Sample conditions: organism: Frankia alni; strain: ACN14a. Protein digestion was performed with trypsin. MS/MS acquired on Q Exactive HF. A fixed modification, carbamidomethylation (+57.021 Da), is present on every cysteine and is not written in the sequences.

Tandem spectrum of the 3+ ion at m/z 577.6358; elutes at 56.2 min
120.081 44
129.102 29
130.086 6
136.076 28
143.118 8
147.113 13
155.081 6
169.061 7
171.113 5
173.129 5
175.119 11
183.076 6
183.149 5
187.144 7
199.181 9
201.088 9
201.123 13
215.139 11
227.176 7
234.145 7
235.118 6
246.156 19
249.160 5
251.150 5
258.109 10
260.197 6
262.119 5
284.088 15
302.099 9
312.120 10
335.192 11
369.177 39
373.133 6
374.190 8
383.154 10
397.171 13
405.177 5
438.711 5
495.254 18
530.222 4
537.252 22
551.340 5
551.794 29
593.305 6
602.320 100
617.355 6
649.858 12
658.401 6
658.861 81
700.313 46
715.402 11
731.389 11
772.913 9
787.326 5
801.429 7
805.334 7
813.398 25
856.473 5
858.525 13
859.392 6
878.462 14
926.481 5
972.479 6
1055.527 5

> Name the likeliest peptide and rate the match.
EGDILTLLESEREAR
Match confidence: 0.99

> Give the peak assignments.
y1 (175.119) | y2 (246.156) | y6 2+ (374.190) | y7 2+ (438.711) | y8 2+ (495.254) | y9 2+ (551.794) | y10 2+ (602.320) | y11 2+ (658.861) | y12 2+ (715.402) | y13 2+ (772.913) | y14 2+ (801.429) | b3 (302.099) | y7-NH3 (859.392) | y8-NH3 (972.479) | y11-H2O 2+ (649.858) | b2-H2O (169.061) | b3-H2O (284.088) | b4-H2O (397.171) | EA-H2O internal (183.076) | LT-CO internal (187.144) | IL-CO internal (199.181) | EA internal (201.088) | LT internal (215.139) | IL internal (227.176)

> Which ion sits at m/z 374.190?
The ion at m/z 374.190 is y6 2+, corresponding to the last 6 residues (SEREAR), charge 2+.

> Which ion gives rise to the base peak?
Peak at m/z 602.320, assigned y10 2+: the last 10 residues (TLLESEREAR), charge 2+.

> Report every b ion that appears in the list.
b3.

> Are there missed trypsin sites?
Yes, 1; the enzyme did not cut after R12.